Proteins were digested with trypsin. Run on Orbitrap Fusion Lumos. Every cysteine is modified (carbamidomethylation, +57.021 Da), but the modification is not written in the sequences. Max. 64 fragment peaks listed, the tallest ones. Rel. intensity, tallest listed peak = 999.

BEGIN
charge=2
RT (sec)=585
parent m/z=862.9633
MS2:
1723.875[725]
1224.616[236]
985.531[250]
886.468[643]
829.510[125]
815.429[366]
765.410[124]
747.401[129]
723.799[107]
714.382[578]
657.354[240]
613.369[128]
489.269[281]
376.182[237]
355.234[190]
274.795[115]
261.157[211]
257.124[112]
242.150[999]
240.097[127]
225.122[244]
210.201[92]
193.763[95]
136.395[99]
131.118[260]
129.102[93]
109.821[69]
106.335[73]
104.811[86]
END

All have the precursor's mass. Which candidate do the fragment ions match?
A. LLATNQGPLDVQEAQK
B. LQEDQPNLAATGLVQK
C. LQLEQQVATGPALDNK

Candidate C. Ion matches (b and y): 0 for A, 1 for B and 10 for C.

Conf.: 99%
Assignments: 261.157: y(2); 376.182: y(3); 489.269: y(4); 657.354: y(6); 714.382: y(7); 815.429: y(8); 886.468: y(9); 985.531: y(10); 242.150: b(2); 355.234: b(3); 129.102: y(1)-18; 1224.616: y(12)-17; 225.122: b(2)-17; 257.124: QQ internal